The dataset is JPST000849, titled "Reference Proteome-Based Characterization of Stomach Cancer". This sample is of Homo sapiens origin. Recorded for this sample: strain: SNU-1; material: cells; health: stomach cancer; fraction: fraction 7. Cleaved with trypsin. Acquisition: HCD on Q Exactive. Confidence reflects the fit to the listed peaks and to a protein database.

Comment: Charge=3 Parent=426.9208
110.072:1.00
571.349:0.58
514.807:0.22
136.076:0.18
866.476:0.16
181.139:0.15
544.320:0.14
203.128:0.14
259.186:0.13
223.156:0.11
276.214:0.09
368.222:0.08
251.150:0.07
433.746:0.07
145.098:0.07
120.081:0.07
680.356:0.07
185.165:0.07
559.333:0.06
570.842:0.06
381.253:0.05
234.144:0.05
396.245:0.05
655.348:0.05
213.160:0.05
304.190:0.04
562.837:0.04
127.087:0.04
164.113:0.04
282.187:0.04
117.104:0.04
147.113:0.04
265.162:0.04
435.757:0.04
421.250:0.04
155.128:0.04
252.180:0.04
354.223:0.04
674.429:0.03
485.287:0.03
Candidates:
  HLR[Label:13C(6)]PPQYVTR[Label:13C(6)]: firm
Elemental formula: C45[13C]12H91N19O14
Theoretical neutral mass: 1277.7395 Da
Precursor error: +0.8 ppm
Intensity explained: 75%
Source protein: Protein FAM83H (FAM83H, Q6ZRV2)
Protein positions: 67-76
Organism: Homo sapiens
Residues the ladder does not order: none
Ion assignments:
110.072 imm(H)
136.076 imm(Y)
164.113 y1-17
181.139 y1
223.156 a2
251.150 b2
265.162 y2-17
276.214 int LR[Label:13C(6)]
282.187 y2
304.190 b5(2+)
368.222 b6(2+)
381.253 y3
396.245 b3-17
421.250 precursor-17(3+)
433.746 y7(2+)
514.807 y8(2+)
544.320 y4
562.837 y9-17(2+)
571.349 y9(2+)
655.348 y5-17
866.476 y7